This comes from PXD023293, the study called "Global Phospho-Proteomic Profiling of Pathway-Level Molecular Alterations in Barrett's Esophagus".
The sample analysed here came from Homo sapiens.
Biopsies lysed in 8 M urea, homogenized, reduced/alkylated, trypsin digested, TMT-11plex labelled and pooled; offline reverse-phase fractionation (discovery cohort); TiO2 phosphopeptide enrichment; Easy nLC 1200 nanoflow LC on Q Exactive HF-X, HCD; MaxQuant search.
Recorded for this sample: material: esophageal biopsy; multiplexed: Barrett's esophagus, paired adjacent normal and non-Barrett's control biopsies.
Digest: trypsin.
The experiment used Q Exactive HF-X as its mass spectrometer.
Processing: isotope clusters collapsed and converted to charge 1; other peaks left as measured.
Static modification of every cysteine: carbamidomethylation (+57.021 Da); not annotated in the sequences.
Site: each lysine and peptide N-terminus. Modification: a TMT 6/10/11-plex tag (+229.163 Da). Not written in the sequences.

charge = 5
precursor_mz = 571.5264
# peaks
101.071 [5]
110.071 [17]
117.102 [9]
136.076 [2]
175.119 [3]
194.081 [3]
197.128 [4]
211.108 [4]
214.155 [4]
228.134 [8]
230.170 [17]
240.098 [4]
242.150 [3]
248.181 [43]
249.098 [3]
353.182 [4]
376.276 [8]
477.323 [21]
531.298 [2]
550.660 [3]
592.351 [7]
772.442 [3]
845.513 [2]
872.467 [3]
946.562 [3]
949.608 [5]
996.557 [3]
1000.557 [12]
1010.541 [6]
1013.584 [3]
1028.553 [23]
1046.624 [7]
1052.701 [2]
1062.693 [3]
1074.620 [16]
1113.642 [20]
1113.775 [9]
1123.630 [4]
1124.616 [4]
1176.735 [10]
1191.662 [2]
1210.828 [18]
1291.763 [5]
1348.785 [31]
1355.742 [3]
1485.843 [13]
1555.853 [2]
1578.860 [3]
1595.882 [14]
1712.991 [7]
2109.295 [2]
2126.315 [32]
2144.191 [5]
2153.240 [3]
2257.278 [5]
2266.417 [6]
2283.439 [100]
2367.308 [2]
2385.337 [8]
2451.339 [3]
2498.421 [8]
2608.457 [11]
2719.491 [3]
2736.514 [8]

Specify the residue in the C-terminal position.
Lysine, i.e. K.

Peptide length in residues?
Length: 19 residues.

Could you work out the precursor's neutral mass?
2852.596 Da [(m/z − 1.00728) × 5].

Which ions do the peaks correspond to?
y8 1348.785
y2 477.323
immonium H 110.071
whole tag 230.170
y10-H2O 1595.882
y9 1485.843
y6 1176.735
y1 376.276
y3 592.351
immonium Q 101.071
y4 949.608
y7 1291.763
y5 1062.693

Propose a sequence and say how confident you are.
VQQLQISVDQHGDNLKN(+0.98)TK
How sure: 95%
Also possible: none

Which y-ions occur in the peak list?
y1, y2, y3, y4, y5, y6, y7, y8 and y9.

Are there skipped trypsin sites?
Missed after K16; count 1.